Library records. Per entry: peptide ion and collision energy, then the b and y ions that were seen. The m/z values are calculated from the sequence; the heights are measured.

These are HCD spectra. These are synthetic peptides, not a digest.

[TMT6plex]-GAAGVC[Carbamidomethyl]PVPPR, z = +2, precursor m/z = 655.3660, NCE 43
1023.540(4.94) = y10
952.503(13.57) = y9
941.508(17.29) = b8
881.466(12.35) = y8
842.439(9.88) = b7
824.445(24.69) = y7
745.386(100.00) = b6
725.376(13.57) = y6
585.356(97.51) = b5
565.346(24.69) = y5
486.287(75.29) = b4
429.266(24.69) = b3
369.224(69.14) = y3
358.229(37.04) = b2
287.192(23.46) = b1
272.172(18.52) = y2
175.119(87.65) = y1

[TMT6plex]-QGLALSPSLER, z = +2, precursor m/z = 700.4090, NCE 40
1225.699(7.00) = b10
1096.656(2.00) = b9
1042.589(26.00) = y10
985.568(6.00) = y9
983.572(12.00) = b8
872.484(15.00) = y8
801.446(12.00) = y7
799.488(41.99) = b6
712.456(50.98) = b5
688.362(17.00) = y6
601.330(27.00) = y5
599.371(91.99) = b4
528.334(54.00) = b3
504.278(3.00) = y4
417.246(6.00) = y3
415.250(45.00) = b2
401.227(2.00) = y7^2+
358.229(43.99) = b1
304.162(8.00) = y2
175.119(100.00) = y1

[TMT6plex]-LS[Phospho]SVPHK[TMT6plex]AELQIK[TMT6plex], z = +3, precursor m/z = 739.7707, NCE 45
930.582(15.00) = y6
859.545(9.00) = y5
761.479(17.00) = y9^2+
730.502(16.00) = y4
712.953(4.00) = y8^2+
617.418(22.00) = y3
489.360(31.01) = y2
376.276(100.00) = y1
343.254(38.99) = b1

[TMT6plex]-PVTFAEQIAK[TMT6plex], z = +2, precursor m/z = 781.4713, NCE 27
1136.651(50.00) = y8
1115.630(50.00) = b8
874.487(50.00) = b6
745.445(50.00) = b5
527.339(50.00) = b3
447.313(100.00) = y2
426.291(100.00) = b2
376.276(100.00) = y1